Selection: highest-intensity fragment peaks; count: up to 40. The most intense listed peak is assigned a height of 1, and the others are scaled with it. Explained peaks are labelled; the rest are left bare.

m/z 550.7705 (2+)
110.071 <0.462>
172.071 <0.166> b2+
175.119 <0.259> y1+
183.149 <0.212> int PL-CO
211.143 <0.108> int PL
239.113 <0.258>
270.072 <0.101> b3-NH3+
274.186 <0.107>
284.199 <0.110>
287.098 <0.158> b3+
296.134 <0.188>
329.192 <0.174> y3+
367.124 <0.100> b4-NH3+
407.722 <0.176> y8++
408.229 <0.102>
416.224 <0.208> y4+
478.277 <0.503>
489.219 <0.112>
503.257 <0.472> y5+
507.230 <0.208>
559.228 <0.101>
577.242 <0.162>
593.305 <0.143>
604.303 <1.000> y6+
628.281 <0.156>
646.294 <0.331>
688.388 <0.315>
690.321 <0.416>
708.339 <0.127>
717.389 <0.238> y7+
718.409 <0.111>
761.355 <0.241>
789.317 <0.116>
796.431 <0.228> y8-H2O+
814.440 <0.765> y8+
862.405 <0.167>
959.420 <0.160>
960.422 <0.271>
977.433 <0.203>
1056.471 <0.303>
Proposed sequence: GNDPLTSSPGR [high, 99%]
Modified residues: none
Elemental formula: C44H73N15O18
Monoisotopic mass: 1099.5258 Da
Mass error: +0.6 ppm
Cleavages seen: 8 of 10
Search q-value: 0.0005

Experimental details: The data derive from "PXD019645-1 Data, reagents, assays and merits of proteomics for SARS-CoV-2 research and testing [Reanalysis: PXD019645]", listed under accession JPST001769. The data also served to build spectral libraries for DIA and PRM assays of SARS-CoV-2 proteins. The enzyme used for digestion was trypsin. Instrument used: Orbitrap Fusion Lumos.